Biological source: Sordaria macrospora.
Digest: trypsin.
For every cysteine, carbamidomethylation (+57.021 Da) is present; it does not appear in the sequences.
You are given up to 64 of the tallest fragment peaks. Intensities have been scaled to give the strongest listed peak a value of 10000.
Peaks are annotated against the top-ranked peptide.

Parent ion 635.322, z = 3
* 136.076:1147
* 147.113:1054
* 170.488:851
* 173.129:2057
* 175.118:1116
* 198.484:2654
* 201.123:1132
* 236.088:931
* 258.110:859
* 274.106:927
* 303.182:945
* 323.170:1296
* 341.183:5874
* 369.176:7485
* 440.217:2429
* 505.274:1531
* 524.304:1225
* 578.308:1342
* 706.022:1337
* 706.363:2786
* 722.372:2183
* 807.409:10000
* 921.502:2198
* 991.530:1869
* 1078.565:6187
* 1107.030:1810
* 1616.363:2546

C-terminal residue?
Arginine (R)

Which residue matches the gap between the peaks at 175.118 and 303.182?
Spacing 128.064 -> glutamine (Q), residue mass 128.059.

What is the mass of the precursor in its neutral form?
1902.944 Da, i.e. (m/z − 1.00728) × 3.

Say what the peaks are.
175.12 y1 +R | 303.18 y2 +Q | 578.31 y4 +QF | 706.36 y5 +Q | 807.41 y6 +T | 991.53 y8 +AL | 1078.57 y9 +S | 369.18 b4 | 440.22 b5 +A | 341.18 a4 | 173.13 int. SL-CO | 201.12 int. SL | 258.11 int. AGE | 274.11 int. GES

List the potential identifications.
[Gln->pyro-Glu]-QGSLAGESLSALTQQFQR
Estimated confidence: 99%

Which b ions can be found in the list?
b4 and b5.